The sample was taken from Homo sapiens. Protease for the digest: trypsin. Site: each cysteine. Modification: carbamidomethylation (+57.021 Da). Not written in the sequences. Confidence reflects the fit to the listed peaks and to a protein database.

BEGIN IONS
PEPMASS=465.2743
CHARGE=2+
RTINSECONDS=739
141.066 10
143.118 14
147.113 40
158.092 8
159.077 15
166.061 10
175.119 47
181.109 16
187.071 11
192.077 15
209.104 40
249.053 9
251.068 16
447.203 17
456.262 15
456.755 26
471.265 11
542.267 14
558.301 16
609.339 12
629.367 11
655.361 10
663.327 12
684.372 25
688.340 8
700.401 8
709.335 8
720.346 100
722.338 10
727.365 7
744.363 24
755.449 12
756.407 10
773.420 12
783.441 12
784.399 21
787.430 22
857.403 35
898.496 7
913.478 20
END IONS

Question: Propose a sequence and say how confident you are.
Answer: K[Methyl]SAPATGGVK
Conf.: highly likely, 90%

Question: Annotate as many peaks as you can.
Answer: [(147.113, "y1"), (456.755, "precursor-NH3^2"), (684.372, "b8"), (787.430, "y9"), (755.449, "a9"), (783.441, "b9"), (609.339, "b7-H2O"), (629.367, "y7"), (700.401, "y8")]